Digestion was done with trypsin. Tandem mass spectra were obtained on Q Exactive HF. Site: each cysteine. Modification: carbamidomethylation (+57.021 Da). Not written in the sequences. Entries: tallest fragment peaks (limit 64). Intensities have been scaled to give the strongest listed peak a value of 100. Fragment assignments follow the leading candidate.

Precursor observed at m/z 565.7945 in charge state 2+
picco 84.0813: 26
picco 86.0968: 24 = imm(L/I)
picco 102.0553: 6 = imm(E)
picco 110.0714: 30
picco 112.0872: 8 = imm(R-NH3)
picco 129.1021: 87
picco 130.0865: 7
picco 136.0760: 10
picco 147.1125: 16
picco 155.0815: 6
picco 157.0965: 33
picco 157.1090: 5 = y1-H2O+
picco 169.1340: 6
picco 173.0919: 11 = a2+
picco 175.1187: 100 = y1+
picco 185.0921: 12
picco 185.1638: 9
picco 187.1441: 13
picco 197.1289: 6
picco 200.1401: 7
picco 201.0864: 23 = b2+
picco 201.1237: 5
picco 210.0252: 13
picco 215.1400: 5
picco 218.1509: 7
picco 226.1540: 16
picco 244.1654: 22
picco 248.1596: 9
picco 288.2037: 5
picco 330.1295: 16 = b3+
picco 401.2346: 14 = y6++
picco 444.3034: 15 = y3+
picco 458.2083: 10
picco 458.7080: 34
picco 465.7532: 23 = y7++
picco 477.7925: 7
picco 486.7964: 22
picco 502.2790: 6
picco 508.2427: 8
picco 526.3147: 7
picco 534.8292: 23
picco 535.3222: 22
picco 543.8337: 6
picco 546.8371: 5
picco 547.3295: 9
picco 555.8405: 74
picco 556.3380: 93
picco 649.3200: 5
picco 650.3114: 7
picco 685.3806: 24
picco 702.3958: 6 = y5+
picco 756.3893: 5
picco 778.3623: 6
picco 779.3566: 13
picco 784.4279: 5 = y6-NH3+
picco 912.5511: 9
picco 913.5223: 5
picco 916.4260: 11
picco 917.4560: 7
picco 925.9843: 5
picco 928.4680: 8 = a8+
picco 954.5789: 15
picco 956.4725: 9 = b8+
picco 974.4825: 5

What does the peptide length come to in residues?
Residues: 9.

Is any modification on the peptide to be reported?
None to report.

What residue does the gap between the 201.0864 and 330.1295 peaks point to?
The spacing of 129.0431 matches glutamate (E), whose residue mass is 129.0426.

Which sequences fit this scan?
- AEEVEEIRR | 99%

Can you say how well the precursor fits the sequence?
Calc. m/z 565.7937, error +1.5 ppm.